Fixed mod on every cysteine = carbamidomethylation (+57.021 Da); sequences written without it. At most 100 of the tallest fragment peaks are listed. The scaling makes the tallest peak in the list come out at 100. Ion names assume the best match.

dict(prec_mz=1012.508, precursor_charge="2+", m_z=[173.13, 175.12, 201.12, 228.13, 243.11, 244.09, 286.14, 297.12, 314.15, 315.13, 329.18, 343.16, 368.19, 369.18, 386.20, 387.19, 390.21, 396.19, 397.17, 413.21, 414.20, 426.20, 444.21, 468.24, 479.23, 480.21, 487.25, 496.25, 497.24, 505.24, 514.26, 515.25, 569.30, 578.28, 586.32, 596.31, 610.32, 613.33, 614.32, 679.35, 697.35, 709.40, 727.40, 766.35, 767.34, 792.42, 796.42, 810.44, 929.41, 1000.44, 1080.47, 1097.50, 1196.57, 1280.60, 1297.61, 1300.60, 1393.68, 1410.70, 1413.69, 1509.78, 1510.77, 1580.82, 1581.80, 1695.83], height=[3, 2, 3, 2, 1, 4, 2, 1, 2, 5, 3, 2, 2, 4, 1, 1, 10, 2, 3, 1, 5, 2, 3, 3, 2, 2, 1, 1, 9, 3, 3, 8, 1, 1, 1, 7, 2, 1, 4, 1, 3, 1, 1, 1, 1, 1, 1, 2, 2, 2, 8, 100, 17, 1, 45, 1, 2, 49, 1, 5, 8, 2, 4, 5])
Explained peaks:
m/z 175.12: y1 +R
m/z 390.21: y3 +SQ
m/z 505.24: y4 +D
m/z 766.35: y6 +FN
m/z 929.41: y7 +Y
m/z 1000.44: y8 +A
m/z 1097.50: y9 +P
m/z 1196.57: y10 +V
m/z 1297.61: y11 +T
m/z 1410.70: y12 +I
m/z 1509.78: y13 +V
m/z 1580.82: y14 +A
m/z 1695.83: y15 +N[+0.9840]
m/z 201.12: b2 +TV
m/z 329.18: b3 +Q
m/z 444.21: b4 +N[+0.9840]
m/z 515.25: b5 +A
m/z 614.32: b6 +V
m/z 727.40: b7 +I
m/z 1080.47: y9-NH3
m/z 1280.60: y11-NH3
m/z 1393.68: y12-NH3
m/z 697.35: y12-NH3²⁺
m/z 426.20: b4-H2O
m/z 497.24: b5-H2O
m/z 596.31: b6-H2O
m/z 709.40: b7-H2O
m/z 810.44: b8-H2O
m/z 173.13: a2
m/z 487.25: a5
m/z 586.32: a6
m/z 228.13: VQ internal
m/z 244.09: QN[+0.9840] internal
m/z 286.14: N[+0.9840]AV internal
m/z 315.13: QN[+0.9840]A internal
m/z 343.16: VQN[+0.9840] internal
m/z 414.20: VQN[+0.9840]A internal
m/z 479.23: PAYF internal
Putative IDs:
1. TVQN[+0.9840]AVITVPAYFNDSQR, probability 99%
Mods: deamidation on N4; Elemental formula: C89H138N24O30; Share of listed intensity explained: 86%; Cleavages seen: 14 of 17; Neutral mass: 2023.001 Da

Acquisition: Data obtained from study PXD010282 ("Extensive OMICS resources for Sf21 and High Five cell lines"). Species in the dataset: Spodoptera frugiperda and Trichoplusia ni. Recorded for this sample: strain: High Five; material: cells; extract: tryptic peptides, high pH reversed-phase prefractionated; method: MaxQuant Andromeda peak list, HCD FTMS. Digestion: trypsin. Fragment m/z values are singly charged equivalents where a charge could be assigned, and as recorded otherwise.